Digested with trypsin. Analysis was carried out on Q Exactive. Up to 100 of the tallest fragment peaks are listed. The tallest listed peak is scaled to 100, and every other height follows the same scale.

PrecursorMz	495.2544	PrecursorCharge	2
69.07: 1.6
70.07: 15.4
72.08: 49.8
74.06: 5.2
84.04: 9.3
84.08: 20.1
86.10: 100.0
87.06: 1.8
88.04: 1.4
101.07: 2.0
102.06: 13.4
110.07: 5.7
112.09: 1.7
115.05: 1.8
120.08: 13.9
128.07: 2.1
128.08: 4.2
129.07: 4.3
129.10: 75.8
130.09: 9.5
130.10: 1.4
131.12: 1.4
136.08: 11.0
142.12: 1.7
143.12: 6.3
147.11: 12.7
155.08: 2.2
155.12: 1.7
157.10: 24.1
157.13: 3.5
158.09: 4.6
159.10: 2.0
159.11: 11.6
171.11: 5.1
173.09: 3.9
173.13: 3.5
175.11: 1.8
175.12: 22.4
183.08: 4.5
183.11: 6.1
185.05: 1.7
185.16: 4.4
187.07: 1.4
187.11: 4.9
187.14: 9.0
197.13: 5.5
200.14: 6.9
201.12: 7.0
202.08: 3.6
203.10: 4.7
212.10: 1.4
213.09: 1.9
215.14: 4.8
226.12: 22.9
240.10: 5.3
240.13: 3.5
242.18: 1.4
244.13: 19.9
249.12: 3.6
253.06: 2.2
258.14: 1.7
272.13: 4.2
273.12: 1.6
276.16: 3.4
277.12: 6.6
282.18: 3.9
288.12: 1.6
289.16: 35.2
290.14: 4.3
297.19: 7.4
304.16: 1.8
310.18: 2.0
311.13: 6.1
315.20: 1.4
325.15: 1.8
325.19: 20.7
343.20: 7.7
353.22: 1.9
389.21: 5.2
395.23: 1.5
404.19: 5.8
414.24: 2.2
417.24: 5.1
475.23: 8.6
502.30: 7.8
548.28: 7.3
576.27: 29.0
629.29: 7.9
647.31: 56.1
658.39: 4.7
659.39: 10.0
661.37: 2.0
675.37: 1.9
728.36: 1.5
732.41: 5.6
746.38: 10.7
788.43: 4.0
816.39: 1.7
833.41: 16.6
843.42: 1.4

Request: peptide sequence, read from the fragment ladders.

The neutral mass is 988.494 Da for the 2+ precursor at m/z 495.2544.

y fragments, read from the C-terminus, starting with one water and one proton (19.018):
y1 175.12: +156.10 = R
y2 289.16: +114.04 = N
y3 404.19: +115.03 = D
y4 475.23: +71.04 = A
y5 576.27: +101.04 = T
y6 647.31: +71.04 = A
y7 746.38: +99.07 = V
y8 833.41: +87.03 = S
Gap from the last y ion to MH+: 156.09 = tentatively R, or G + V, order unknown

b series read N-terminus first; origin at a proton (1.007):
b(n) 157.10: +156.09 = tentatively R, or G + V, order unknown
b(n) 244.13: +87.03 = S
b(n) 343.20: +99.07 = V
b(n) 414.24: +71.04 = A

Reading, N- to C-terminus: [156.09]SVATADNR (unresolved stretches are given as masses).

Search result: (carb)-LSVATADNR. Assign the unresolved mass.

(carb)-L weighs 156.090, for the gap of 156.09.
Total: 988.494 Da calculated, 988.494 Da from the precursor.

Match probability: 85%
What each peak is:
Imm-V 72.08
Imm-T 74.06
Imm-L/I 86.10
Imm-N 87.06
Imm-D 88.04
Imm-R-NH3 112.09
a1 129.10
int(VA-CO) 143.12
int(AT-H2O) 155.08
b1 157.10
y1-NH3 158.09
int(SV-CO) 159.11
int(VA) 171.11
int(AT) 173.09
y1 175.12
int(AD) 187.07
int(SV) 187.11
b2-H2O 226.12
int(SVA-H2O) 240.13
b2 244.13
int(SVA) 258.14
y2-NH3 272.13
int(TAD) 288.12
y2 289.16
a3 315.20
b3-H2O 325.19
b3 343.20
y3 404.19
b4 414.24
y4 475.23
y5 576.27
y6 647.31
y7-H2O 728.36
y7 746.38
y8-NH3 816.39
y8 833.41